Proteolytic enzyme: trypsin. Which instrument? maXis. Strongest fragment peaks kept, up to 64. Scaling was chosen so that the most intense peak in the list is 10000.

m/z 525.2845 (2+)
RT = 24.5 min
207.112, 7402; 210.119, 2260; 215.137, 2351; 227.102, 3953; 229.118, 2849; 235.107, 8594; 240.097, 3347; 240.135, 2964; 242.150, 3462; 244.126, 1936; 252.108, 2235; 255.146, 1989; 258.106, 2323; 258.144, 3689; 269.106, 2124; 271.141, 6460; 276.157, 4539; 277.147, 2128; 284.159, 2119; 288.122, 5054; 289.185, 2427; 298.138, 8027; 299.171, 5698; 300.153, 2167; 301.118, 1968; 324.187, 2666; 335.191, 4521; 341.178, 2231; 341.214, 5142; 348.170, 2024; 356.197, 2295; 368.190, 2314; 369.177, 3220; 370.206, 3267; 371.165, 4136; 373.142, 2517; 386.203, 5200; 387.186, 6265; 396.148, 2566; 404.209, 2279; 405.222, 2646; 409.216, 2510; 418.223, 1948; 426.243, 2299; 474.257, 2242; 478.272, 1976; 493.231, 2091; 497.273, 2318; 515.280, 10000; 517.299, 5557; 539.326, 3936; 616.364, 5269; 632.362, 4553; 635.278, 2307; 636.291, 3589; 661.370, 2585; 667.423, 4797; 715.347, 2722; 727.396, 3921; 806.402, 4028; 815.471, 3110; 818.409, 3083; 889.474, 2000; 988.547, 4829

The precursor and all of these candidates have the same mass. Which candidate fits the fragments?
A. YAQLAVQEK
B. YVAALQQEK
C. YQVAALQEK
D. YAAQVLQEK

D fits best. Matched b and y ions stand at 4 for A, 2 for B, 3 for C and 6 for D.

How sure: 0.99
Peak annotations: 207.112 is a2 | 235.107 is b2 | 258.144 is y2-H2O | 271.141 is int AAQ | 276.157 is y2 | 299.171 is int AQV | 370.206 is int AAQV | 386.203 is y3-H2O | 387.186 is y3-NH3 | 404.209 is y3 | 517.299 is y4 | 616.364 is y5 | 727.396 is y6-NH3 | 815.471 is y7